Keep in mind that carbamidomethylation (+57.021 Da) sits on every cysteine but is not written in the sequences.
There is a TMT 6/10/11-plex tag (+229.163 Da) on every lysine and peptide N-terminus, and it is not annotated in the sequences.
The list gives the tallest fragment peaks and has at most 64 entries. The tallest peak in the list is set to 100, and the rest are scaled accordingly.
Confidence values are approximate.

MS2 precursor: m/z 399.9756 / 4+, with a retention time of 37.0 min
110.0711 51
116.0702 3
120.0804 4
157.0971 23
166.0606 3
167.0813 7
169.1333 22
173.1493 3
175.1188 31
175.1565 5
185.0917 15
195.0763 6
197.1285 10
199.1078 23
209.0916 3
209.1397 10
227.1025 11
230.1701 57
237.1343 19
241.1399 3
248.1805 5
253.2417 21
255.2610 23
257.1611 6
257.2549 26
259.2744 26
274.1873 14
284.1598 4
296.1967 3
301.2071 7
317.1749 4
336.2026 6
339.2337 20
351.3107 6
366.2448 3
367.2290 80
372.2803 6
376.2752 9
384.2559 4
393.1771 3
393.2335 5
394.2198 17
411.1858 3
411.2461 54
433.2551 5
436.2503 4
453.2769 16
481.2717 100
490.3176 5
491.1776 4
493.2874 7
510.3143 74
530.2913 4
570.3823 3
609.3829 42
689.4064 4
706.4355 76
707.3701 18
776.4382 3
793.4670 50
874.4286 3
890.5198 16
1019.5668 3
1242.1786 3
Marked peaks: y1 175.1188 | y2 274.1873 | y3 411.2461 | y4 510.3143 | y5 609.3829 | y6 706.4355 | y7 793.4670 | y8 890.5198 | y9 1019.5668 | b1 367.2290 | b2 481.2717 | b2^2+ 241.1399 | b4 707.3701 | y2-NH3 257.1611 | y3-H2O 393.2335 | y3-NH3 394.2198 | y4-NH3 493.2874 | y6-NH3 689.4064 | y7-NH3 776.4382 | b6-NH3 874.4286 | a1 339.2337 | a2 453.2769 | internal PS-CO 157.0971 | internal PS-H2O 167.0813 | internal PV-CO 169.1333 | internal PS 185.0917 | internal PV 197.1285 | internal PE-CO 199.1078 | internal PE-H2O 209.0916 | internal VH-CO 209.1397 | internal PE 227.1025 | internal VH 237.1343 | internal SPV 284.1598 | internal PVV 296.1967 | internal VVH 336.2026 | internal PEPS 411.1858 | internal PVVH 433.2551 | Imm-H 110.0711 | tag ion 230.1701
Peptide candidates:
#1 HNPEPSPVVHVR (near certain)
PTMs: only the fixed ones
Monoisotopic mass: 1595.8735 Da
Precursor mass error: -0.1 ppm
Backbone bonds with an ion: 11 of 11
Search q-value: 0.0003
Precursor neutral mass: 1595.873 Da

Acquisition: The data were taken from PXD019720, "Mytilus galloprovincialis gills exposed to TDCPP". Taxonomy: Mytilus galloprovincialis. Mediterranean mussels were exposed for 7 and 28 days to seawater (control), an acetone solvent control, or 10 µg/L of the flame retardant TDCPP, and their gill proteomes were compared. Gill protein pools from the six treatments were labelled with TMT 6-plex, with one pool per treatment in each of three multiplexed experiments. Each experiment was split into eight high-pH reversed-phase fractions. Conditions of this sample: run type: fraction series; material: gills; mixed conditions: control, solvent control (acetone) and TDCPP 10 µg/L at 7 and 28 days; extract: high pH reversed-phase peptide fraction; fraction: fraction 6. Enzymatic digestion was performed using trypsin. Measured on LTQ Orbitrap Elite.